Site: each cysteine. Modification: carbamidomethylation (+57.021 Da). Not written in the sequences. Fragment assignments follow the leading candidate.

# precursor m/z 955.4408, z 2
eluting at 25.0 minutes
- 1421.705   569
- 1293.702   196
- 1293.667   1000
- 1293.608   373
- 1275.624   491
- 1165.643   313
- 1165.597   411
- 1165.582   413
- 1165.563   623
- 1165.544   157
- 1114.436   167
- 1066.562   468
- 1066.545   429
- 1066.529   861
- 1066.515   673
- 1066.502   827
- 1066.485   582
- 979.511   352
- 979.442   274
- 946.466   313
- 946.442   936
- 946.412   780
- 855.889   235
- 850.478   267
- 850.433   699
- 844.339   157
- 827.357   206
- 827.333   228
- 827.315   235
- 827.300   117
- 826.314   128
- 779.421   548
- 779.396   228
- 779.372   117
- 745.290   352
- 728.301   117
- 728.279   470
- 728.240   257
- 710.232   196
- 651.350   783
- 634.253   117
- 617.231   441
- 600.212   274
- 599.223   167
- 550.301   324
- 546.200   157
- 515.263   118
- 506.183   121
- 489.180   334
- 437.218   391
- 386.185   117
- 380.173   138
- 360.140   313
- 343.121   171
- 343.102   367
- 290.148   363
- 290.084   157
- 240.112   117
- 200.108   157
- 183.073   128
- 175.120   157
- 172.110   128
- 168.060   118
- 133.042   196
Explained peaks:
y1 175.120
y2 290.148
y3 437.218
y4 550.301
y5 651.350
y6 779.396
y7 850.433
y8 979.511
y9 1066.515
y10 1165.582
y11 1293.667
y12 1421.705
y14²⁺ 855.889
b2 200.108
b3 360.140
b4 489.180
b5 617.231
b6 745.290
b7 844.339
y11-H2O 1275.624
b2-NH3 183.073
b3-NH3 343.102
b5-H2O 599.223
b5-NH3 600.212
b6-NH3 728.279
b7-NH3 827.333
b10-NH3 1114.436
a2 172.110
precursor-H2O²⁺ 946.442
int. CE 290.084
int. CEQQ 546.200
immonium C(cam) 133.042
Proposed peptide: QACEQQVSEAQTLFDR (0.99)
Modified residues: only the fixed ones | Molecular formula: C78H124N24O30S | Calculated mass: 1908.8636 Da | Error: +1.8 ppm | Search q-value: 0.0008 | Organism: Opisthorchis viverrini | Observed mass: 1908.867 Da | Order not shown by the fragments: Q1-A2

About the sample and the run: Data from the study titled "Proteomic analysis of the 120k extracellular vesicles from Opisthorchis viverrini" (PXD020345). Taxon: Opisthorchis viverrini. The study characterises the proteome of purified 120k extracellular vesicles secreted by adult Opisthorchis viverrini liver flukes. The vesicles were split by sequential extraction into surface peptides released by trypsin shaving, intravesicular cargo proteins and membrane proteins. Cargo and membrane proteins were each run on a gel and cut into five slices. The sample: material: 120k extracellular vesicles from adult worm excretory/secretory products; medium: RPMI 1640 with 1% glucose; extract: intravesicular cargo proteins (sonication release); fraction: gel slice 5. Digestion enzyme: trypsin. The instrument used was TripleTOF 6600.